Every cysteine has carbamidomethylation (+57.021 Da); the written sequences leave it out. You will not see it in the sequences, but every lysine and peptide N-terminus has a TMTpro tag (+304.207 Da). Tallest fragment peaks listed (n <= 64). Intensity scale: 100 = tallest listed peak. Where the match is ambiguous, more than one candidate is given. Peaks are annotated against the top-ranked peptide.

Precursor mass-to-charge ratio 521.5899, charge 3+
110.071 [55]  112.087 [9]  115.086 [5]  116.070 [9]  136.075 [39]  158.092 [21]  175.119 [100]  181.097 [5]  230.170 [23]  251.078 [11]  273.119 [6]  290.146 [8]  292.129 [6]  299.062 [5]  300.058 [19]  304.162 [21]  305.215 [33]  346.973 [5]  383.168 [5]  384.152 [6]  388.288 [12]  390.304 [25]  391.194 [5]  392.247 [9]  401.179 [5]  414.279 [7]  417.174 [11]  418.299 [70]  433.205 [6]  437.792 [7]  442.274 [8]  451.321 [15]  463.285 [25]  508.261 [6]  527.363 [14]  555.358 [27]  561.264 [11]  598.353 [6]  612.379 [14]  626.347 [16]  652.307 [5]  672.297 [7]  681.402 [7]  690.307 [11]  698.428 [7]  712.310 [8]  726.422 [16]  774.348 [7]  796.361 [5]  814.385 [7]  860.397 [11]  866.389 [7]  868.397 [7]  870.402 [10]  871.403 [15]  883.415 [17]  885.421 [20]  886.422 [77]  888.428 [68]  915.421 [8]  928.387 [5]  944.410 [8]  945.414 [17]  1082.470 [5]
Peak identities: 110.071: H immonium | 112.087: R-NH3 immonium | 158.092: y1-NH3 | 175.119: y1 | 304.162: y2 | 305.215: cleaved tag | 390.304: a1 | 418.299: b1 | 433.205: y3 | 527.363: a2 | 555.358: b2 | 561.264: y4 | 612.379: b3 | 672.297: y5-H2O | 690.307: y5 | 698.428: a4 | 726.422: b4 | 944.410: y8-CH4SO
Ranked matches:
- LHGNM(+15.99)EQEER: high, 99%
Calculated mass: 1561.7479 Da | Precursor mass error: -0.0 ppm | Explained intensity: 44% | Cleavages seen: 9 of 9 | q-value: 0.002 | From protein: ATP-dependent DNA helicase DDX31 (Ddx31, Q6NZQ2) | Protein positions: 422-431 | Organism: Mus musculus | Stretches of unproven order: none

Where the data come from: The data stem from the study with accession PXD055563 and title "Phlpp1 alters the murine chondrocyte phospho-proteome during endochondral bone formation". The sample comes from Mus musculus. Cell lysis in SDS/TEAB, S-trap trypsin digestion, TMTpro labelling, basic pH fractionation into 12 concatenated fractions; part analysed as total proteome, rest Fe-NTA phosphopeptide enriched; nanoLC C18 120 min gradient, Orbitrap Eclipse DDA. Sample conditions: material: chondrocytes; extract: total protein (unenriched); fraction: 04. Protein digestion was performed with trypsin.